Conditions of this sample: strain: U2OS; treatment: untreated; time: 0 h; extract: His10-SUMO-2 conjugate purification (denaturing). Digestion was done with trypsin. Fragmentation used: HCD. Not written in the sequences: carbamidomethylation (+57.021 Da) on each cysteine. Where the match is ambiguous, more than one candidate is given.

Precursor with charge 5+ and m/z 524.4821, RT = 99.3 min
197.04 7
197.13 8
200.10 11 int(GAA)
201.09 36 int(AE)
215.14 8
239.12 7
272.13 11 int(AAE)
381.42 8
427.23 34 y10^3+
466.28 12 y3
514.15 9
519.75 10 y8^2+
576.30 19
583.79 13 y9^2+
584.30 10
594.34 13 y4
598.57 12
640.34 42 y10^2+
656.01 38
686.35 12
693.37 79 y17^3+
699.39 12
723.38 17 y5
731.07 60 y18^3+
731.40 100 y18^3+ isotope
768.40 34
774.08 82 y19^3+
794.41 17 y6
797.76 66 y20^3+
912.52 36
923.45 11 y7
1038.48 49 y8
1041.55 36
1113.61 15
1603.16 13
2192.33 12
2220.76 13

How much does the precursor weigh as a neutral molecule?
Result 2617.374 Da; calc: (m/z − 1.00728) × 5.

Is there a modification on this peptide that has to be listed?
No, none to report.

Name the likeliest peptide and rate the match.
#1 VGAAEIISRIVDDLKDEAEQYRK (99%)

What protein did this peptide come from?
Splicing factor 3B subunit 1 (SF3B1, O75533), residues 844 to 866.